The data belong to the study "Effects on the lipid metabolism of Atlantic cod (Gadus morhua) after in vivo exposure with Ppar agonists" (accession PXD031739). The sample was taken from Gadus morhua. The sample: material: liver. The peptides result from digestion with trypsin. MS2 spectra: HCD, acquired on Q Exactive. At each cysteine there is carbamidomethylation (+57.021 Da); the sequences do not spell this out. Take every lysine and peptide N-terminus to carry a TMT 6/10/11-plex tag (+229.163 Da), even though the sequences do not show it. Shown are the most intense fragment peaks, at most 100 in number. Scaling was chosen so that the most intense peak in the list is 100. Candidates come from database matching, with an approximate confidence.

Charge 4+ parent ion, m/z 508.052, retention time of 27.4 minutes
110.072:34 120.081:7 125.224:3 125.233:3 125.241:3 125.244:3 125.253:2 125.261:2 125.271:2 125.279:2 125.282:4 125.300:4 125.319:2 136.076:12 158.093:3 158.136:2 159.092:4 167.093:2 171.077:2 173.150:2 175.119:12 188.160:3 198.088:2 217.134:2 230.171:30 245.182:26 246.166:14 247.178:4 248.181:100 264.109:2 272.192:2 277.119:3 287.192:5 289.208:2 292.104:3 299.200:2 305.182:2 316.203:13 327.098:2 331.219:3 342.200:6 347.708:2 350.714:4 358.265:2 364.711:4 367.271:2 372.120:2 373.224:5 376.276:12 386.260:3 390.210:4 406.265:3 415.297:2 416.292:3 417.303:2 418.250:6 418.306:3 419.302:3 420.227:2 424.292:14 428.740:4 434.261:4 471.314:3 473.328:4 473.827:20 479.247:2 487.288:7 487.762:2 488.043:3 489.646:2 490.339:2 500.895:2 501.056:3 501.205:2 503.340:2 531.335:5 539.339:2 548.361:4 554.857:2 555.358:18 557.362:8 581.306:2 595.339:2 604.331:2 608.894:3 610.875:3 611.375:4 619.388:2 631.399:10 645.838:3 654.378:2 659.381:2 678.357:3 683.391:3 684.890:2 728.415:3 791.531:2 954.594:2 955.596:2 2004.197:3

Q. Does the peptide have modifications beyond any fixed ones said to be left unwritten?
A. Yes, namely oxidation on M4.

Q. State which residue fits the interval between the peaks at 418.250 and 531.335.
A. The spacing comes out at 113.085. That corresponds to leucine or isoleucine (L/I), residue mass 113.084.

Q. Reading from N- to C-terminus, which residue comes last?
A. Lysine [K].

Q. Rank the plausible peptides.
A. TSLM(+15.99)NQYVNKK - 90%

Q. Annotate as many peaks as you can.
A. 376.276 is y1 | 367.271 is y2^2 | 245.182 is y2^3 | 424.292 is y3^2 | 473.827 is y4^2 | 555.358 is y5^2 | 619.388 is y6^2 | 331.219 is b1 | 418.250 is b2 | 531.335 is b3 | 358.265 is y1-H2O | 610.875 is y6-NH3^2 | 728.415 is b5-CH4SO | 503.340 is a3 | 136.076 is imm(Y) | 230.171 is intact tag | 611.375 is y6-NH3^2 13C

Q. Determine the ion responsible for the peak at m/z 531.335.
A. The signal at m/z 531.335 corresponds to b3, namely the first 3 residues (TSL), charge 1+.

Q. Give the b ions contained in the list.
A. b1, b2 and b3.